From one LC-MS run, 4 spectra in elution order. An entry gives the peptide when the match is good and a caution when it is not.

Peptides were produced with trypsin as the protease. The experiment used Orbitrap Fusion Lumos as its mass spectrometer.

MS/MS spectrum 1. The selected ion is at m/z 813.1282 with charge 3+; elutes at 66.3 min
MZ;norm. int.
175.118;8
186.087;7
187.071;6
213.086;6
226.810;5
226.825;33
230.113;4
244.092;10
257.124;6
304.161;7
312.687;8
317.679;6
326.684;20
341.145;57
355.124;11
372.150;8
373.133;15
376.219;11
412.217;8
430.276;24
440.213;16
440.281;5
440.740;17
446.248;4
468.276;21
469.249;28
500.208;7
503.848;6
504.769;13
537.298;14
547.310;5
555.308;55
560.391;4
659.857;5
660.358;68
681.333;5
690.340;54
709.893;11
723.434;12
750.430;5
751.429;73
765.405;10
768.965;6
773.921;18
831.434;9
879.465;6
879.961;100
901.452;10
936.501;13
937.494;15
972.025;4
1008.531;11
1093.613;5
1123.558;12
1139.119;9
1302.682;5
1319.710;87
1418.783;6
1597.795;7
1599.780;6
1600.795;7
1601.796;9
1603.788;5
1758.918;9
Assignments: 175.12 (y1) | 430.28 (y4) | 503.85 (b4^2) | 560.39 (b5^2) | 768.97 (b10^2) | 901.45 (y9)
Candidate sequences:
* [+304.2071]-K[+304.2071]IGVLTSGGDAPGMN[+0.9840]AAIR (prob. 55%)
* none of these (prob. 45%)

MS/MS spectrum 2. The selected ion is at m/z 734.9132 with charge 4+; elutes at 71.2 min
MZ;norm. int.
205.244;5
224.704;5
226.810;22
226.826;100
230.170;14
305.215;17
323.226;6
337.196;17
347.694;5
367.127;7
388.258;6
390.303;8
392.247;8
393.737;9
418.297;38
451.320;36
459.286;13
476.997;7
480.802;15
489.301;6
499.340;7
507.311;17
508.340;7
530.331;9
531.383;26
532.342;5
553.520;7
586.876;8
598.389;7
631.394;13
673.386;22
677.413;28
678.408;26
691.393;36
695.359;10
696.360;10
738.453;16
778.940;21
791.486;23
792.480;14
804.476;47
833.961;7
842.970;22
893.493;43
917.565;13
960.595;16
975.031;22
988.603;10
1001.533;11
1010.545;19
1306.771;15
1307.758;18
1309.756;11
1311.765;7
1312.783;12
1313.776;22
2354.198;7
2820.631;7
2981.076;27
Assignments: 226.83 (y3^3) | 305.22 (cleaved tag) | 388.26 (y4^2) | 480.80 (y6^2) | 489.30 (b2-H2O) | 507.31 (b2) | 530.33 (y7^2) | 586.88 (y8^2) | 673.39 (b4-H2O) | 691.39 (b4) | 778.94 (y12^2) | 804.48 (b5) | 833.96 (y13-H2O^2) | 842.97 (y13^2) | 893.49 (y14^2) | 917.57 (b6) | 960.60 (y6) | 975.03 (y15^2) | 988.60 (b7) | 1001.53 (y16-H2O^2) | 1010.55 (y16^2)
Candidate sequences:
* [+304.2071]-TTPSIIAYTQDGET[-18.0106]LVGQPAK[+304.2071]R (prob. 35%)
* [+304.2071]-TTPSIIAYTQD[-18.0106]GETLVGQPAK[+304.2071]R (prob. 35%)
* [+304.2071]-TTPSIIAYTQDGE[-18.0106]TLVGQPAK[+304.2071]R (prob. 15%)
The site of the modification is ambiguous.

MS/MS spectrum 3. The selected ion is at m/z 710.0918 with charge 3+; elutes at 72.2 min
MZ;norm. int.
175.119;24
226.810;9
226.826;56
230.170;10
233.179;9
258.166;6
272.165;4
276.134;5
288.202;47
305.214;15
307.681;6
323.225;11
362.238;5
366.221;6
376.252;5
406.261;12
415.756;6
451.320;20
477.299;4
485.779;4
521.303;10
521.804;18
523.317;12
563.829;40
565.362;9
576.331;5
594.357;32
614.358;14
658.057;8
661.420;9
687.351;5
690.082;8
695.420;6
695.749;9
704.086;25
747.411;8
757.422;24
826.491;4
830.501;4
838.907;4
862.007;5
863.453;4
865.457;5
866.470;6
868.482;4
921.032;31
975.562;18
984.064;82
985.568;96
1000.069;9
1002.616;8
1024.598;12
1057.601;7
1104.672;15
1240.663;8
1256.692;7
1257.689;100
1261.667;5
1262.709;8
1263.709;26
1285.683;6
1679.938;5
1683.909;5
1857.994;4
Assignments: 175.12 (y1) | 288.20 (y2) | 305.21 (cleaved tag) | 406.26 (b1) | 477.30 (b2) | 563.83 (y7^2) | 661.42 (b4) | 704.09 (prec-H2O^3) | 826.49 (y12^2) | 862.01 (y13^2) | 921.03 (b12^2) | 1002.62 (b7)
Candidate sequences:
* [+304.2071]-TAAILLDTK[+304.2071]GPEIR with a sodium ion in place of a proton (+21.982 Da); the site is not settled (prob. 40%)
* none of these (prob. 60%)

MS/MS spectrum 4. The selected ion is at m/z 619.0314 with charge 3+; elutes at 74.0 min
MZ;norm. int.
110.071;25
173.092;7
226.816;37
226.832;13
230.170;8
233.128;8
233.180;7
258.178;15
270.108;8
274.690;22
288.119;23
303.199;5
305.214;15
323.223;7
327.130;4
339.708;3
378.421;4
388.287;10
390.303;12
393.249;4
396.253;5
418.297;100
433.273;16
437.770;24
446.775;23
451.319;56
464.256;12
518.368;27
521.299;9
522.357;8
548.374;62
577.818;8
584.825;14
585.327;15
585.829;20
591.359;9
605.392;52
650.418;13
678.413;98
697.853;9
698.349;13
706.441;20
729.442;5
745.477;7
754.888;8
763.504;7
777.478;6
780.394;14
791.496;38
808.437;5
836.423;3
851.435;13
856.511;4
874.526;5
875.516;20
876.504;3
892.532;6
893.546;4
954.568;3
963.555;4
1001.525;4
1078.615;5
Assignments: 173.09 (int(TA)) | 270.11 (int(TAD-H2O)) | 274.69 (y2^2) | 288.12 (int(TAD)) | 303.20 (y3^2) | 305.21 (cleaved tag) | 390.30 (a1) | 418.30 (b1) | 451.32 (y1) | 548.37 (y2) | 605.39 (y3) | 650.42 (a3) | 678.41 (b3) | 706.44 (y4) | 763.50 (a4) | 777.48 (y5) | 791.50 (b4) | 874.53 (b5-H2O) | 1078.62 (b7)
Candidate sequences:
* [+304.2071]-LPYITADATGPK[+304.2071] (prob. 99%)